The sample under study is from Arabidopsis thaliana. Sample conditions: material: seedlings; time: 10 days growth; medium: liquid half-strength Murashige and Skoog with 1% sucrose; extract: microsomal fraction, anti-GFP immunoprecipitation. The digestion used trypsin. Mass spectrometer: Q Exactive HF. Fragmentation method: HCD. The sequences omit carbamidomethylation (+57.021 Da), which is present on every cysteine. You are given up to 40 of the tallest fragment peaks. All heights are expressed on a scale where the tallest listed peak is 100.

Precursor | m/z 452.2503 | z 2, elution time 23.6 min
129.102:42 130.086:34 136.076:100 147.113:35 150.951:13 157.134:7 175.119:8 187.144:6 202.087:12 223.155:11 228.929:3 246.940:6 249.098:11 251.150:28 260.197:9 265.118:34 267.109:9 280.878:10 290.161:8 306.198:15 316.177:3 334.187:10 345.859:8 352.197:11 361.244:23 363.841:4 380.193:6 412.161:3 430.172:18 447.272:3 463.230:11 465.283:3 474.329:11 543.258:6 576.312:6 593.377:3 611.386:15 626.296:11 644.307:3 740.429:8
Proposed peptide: YEHLTIK
Confidence: 0.99
Modified residues: none
Calculated monoisotopic mass: 902.4862 Da
Mass error: -0.1 ppm
Share of listed intensity explained: 81%
Backbone bonds with an ion: 6 of 6
Order not fixed by the main ion series: none
Labelled peaks: 129.102 (y1-H2O); 130.086 (y1-NH3); 136.076 (imm. Y); 147.113 (y1); 223.155 (internal-HL-CO); 249.098 (internal-EH-H2O); 251.150 (internal-HL); 260.197 (y2); 265.118 (a2); 267.109 (internal-EH); 306.198 (y5²⁺); 334.187 (internal-HLT-H2O); 352.197 (internal-HLT); 361.244 (y3); 380.193 (internal-EHL); 412.161 (b3-H2O); 430.172 (b3); 465.283 (internal-HLTI); 474.329 (y4); 543.258 (b4); 593.377 (y5-H2O); 611.386 (y5); 626.296 (b5-H2O); 644.307 (b5); 740.429 (y6)